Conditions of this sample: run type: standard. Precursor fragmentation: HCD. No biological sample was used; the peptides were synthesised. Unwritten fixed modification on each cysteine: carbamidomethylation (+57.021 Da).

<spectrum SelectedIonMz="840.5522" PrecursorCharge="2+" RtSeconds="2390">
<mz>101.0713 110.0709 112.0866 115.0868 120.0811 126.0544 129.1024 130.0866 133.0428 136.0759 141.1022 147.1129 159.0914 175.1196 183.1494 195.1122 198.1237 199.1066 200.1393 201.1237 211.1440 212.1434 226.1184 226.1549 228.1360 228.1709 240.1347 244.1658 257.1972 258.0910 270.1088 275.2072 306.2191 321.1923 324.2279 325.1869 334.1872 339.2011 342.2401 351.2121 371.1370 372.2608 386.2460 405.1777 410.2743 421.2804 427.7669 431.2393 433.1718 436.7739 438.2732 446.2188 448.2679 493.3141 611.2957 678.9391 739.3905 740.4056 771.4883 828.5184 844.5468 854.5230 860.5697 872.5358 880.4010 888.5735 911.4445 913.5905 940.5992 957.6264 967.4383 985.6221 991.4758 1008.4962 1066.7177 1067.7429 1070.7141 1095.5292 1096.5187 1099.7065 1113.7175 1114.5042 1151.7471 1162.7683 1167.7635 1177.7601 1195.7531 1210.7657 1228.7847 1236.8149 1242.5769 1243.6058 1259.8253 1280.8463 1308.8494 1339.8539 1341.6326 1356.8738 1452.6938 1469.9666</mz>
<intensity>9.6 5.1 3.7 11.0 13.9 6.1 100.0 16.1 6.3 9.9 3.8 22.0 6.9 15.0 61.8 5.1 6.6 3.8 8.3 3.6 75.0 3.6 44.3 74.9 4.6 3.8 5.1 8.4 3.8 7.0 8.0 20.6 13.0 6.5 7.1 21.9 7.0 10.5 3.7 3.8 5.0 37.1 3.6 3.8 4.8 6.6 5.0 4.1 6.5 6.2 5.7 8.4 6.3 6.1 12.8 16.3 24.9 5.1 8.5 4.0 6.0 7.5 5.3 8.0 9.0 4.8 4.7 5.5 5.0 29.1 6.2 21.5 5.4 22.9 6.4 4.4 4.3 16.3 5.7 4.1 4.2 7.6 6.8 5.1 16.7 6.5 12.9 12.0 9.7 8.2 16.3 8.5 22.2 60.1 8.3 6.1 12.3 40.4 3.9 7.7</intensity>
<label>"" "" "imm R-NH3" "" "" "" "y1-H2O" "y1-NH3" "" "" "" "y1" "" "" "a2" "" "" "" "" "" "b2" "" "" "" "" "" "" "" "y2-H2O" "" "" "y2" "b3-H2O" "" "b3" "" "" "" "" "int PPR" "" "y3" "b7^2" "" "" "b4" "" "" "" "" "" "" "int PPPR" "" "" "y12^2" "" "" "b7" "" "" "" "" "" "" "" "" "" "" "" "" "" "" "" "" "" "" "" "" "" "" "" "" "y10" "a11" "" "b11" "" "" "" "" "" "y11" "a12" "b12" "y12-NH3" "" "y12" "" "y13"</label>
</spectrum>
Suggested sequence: IPLPPPRPLITLPKK
P(correct): 0.99
Molecular formula: C82H142N20O17
Error: +2.2 ppm
Intensity explained: 45%
Bonds covered: 9 of 14